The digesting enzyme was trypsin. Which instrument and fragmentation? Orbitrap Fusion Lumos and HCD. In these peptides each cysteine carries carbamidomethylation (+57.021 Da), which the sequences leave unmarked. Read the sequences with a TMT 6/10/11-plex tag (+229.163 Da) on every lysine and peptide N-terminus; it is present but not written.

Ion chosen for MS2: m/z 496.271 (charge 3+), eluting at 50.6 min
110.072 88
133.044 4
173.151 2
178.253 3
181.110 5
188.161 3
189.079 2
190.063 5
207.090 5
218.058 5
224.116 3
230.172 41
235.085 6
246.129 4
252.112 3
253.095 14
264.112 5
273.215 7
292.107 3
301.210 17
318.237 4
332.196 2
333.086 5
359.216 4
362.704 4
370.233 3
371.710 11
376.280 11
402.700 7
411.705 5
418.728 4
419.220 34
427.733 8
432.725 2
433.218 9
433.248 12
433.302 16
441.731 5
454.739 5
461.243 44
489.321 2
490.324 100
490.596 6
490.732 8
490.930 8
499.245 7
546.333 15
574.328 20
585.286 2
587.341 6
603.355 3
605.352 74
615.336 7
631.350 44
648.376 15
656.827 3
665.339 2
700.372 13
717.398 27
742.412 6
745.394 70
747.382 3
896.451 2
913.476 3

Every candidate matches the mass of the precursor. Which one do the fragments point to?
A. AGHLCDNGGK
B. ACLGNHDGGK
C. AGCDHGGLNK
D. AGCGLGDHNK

B, which is ACLGNHDGGK.

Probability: 0.99
Peak annotations: 376.28 is y1 | 433.30 is y2 | 490.32 is y3 | 605.35 is y4 | 742.41 is y5 | 371.71 is y5(2+) | 913.48 is y7 | 301.21 is b1 | 461.24 is b2 | 574.33 is b3 | 631.35 is b4 | 745.39 is b5 | 441.73 is b6(2+) | 499.25 is b7(2+) | 587.34 is y4-H2O | 362.70 is y5-H2O(2+) | 896.45 is y7-NH3 | 585.29 is y9-NH3(2+) | 432.73 is b6-H2O(2+) | 433.22 is b6-NH3(2+) | 490.73 is b7-NH3(2+) | 273.22 is a1 | 433.25 is a2 | 546.33 is a3 | 603.36 is a4 | 717.40 is a5 | 490.60 is precursor-NH3(3+) | 224.12 is internal NH-CO | 252.11 is internal NH | 253.10 is internal HD | 110.07 is immonium H | 133.04 is immonium C(cam) | 230.17 is intact tag | 490.93 is precursor-NH3(3+)+i